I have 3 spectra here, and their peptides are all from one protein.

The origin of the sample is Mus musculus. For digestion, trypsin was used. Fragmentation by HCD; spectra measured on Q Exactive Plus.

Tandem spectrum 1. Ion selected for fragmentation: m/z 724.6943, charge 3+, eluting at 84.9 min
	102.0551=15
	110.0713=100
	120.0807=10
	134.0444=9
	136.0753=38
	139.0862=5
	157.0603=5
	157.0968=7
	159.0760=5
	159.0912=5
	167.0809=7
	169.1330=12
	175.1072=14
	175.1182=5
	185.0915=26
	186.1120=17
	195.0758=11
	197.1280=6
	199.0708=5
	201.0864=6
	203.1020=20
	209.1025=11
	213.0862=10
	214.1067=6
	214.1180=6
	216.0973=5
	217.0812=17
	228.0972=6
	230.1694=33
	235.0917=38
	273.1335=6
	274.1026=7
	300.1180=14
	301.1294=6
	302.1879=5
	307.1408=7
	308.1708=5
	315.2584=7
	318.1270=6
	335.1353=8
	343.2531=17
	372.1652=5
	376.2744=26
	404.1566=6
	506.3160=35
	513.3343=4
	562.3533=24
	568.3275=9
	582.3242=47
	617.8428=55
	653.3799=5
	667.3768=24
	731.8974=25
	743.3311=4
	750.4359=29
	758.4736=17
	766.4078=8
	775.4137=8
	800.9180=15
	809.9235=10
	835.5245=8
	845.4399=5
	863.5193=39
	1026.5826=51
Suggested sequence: (tmt)-LYPFIYHAVESSAETTD
Match confidence: almost certain, 99%
Identified fragments: {"102.0551": "imm E", "110.0713": "imm H", "120.0807": "imm F", "134.0444": "y1", "136.0753": "imm Y", "159.0760": "int SA", "175.1072": "int TT-CO", "185.0915": "int TT-H2O", "201.0864": "int AE", "203.1020": "int TT", "209.1025": "int HA", "217.0812": "y2-H2O", "230.1694": "cleaved tag", "235.0917": "y2", "273.1335": "int YH-CO", "301.1294": "int YH", "308.1708": "int HAV", "315.2584": "a1", "318.1270": "y3-H2O", "343.2531": "b1", "372.1652": "int YHA", "506.3160": "b2", "582.3242": "b7^2", "617.8428": "b8^2", "667.3768": "b9^2", "731.8974": "b10^2", "750.4359": "b4", "766.4078": "b11-H2O^2", "775.4137": "b11^2", "809.9235": "b12-H2O^2", "835.5245": "a5", "845.4399": "b13-H2O^2", "863.5193": "b5", "1026.5826": "b6"}

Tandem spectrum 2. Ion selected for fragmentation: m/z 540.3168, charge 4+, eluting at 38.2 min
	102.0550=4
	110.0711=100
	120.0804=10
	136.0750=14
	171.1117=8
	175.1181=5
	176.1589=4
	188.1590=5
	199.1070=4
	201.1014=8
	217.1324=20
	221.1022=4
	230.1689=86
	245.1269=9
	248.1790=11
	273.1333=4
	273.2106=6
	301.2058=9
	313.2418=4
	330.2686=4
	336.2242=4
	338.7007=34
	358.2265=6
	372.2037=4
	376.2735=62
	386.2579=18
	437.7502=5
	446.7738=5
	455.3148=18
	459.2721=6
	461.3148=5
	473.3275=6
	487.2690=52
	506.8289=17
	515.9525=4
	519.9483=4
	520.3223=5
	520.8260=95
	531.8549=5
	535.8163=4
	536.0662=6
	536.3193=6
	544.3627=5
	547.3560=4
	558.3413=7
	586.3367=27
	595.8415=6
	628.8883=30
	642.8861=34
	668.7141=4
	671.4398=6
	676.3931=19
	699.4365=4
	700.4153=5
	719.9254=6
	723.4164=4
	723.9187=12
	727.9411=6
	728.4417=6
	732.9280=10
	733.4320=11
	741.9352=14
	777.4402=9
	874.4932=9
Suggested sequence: (tmt)-AGEVPK(tmt)PFPTHYK(tmt)
Match confidence: almost certain, 99%
Identified fragments: {"102.0550": "imm E", "110.0711": "imm H", "120.0804": "imm F", "136.0750": "imm Y", "171.1117": "int PT-CO", "199.1070": "int PT", "217.1324": "int PF-CO", "230.1689": "cleaved tag", "245.1269": "int PF", "273.2106": "a1", "301.2058": "b1", "338.7007": "y3^2", "358.2265": "b2", "376.2735": "y1", "437.7502": "y5^2", "455.3148": "int PK(tmt)", "459.2721": "a3", "487.2690": "b3", "520.8260": "b6^2", "535.8163": "p-H2O^4", "536.0662": "p-NH3^4", "536.3193": "p-NH3^4 M+1", "558.3413": "a4", "586.3367": "b4", "642.8861": "b8^2", "676.3931": "y3", "699.4365": "int PK(tmt)PF", "732.9280": "b10-H2O^2", "733.4320": "b10-H2O^2 M+1", "741.9352": "b10^2", "777.4402": "y4", "874.4932": "y5"}

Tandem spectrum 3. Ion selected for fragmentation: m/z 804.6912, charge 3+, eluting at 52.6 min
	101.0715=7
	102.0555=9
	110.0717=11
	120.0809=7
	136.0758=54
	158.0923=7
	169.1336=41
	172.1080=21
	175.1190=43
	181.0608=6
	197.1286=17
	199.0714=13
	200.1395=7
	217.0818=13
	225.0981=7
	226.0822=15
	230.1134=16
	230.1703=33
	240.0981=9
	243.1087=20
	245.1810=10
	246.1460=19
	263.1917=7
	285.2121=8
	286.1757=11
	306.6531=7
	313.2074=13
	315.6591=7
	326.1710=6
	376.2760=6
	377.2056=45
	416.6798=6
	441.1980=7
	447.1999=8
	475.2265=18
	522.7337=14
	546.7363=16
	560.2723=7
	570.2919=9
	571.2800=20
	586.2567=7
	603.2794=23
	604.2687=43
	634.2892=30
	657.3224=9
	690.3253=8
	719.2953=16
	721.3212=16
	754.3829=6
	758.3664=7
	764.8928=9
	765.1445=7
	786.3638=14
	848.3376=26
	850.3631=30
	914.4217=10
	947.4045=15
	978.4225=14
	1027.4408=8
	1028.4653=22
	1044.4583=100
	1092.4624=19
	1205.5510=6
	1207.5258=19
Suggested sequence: (tmt)-M(ox)PC(cam)SEQNLYPVEDENGER
Match confidence: almost certain, 99%
Identified fragments: {"101.0715": "imm Q", "102.0555": "imm E", "136.0758": "imm Y", "158.0923": "y1-NH3", "169.1336": "int PV-CO", "175.1190": "y1", "197.1286": "int PV", "199.0714": "int SE-H2O", "217.0818": "int SE", "230.1703": "cleaved tag", "243.1087": "int QN", "326.1710": "int PVE", "377.2056": "b1", "441.1980": "int PVED", "475.2265": "y4", "522.7337": "y9^2", "570.2919": "b3-CH4SO", "586.2567": "y5-H2O", "604.2687": "y5", "634.2892": "b3", "657.3224": "b4-CH4SO", "719.2953": "y6", "721.3212": "b4", "786.3638": "b5-CH4SO", "848.3376": "y7", "850.3631": "b5", "914.4217": "b6-CH4SO", "947.4045": "y8", "978.4225": "b6", "1027.4408": "y9-NH3", "1028.4653": "b7-CH4SO", "1044.4583": "y9", "1092.4624": "b7", "1205.5510": "b8", "1207.5258": "y10"}

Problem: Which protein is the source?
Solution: Poly(ADP-ribose) glycohydrolase (Parg, O88622).

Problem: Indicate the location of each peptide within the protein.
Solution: AGEVPKPFPTHYK (484-496), MPCSEQNLYPVEDENGER (506-523), LYPFIYHAVESSAETTD (945-961).

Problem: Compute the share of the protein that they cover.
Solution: Covered residues: 48/969 (5%).